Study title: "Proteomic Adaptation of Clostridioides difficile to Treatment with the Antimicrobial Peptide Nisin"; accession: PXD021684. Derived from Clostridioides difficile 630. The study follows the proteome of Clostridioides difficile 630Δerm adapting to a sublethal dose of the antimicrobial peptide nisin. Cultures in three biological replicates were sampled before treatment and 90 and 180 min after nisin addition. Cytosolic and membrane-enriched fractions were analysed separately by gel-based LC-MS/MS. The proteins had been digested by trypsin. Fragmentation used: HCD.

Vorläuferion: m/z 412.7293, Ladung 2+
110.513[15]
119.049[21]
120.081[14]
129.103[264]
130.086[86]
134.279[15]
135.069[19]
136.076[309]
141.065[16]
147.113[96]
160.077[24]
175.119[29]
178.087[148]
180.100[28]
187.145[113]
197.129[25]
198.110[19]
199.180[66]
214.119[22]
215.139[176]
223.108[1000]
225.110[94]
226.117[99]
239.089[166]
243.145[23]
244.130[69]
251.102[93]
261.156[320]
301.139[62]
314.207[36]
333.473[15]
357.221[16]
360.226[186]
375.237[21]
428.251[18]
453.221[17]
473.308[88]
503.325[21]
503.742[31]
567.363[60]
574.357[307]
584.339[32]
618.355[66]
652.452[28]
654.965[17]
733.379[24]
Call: SYTLVNK (secure, 98%)
Modified residues: none
Formula: C37H61N9O12
Calculated mass: 823.4440 Da
Mass error: +0.1 ppm
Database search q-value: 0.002
Protein match: Membrane protein (CD630_12840, Q18BE5)
Location: 342-348
Measured neutral mass: 823.444 Da
Annotated peaks: 129.10 [y1-H2O], 130.09 [y1-NH3], 136.08 [Imm-Y], 147.11 [y1], 187.15 [int. TL-CO], 197.13 [int. TL-H2O], 214.12 [int. VN], 215.14 [int. TL], 223.11 [a2], 243.15 [y2-H2O], 244.13 [y2-NH3], 251.10 [b2], 261.16 [y2], 314.21 [int. TLV], 360.23 [y3], 428.25 [int. TLVN], 473.31 [y4], 574.36 [y5]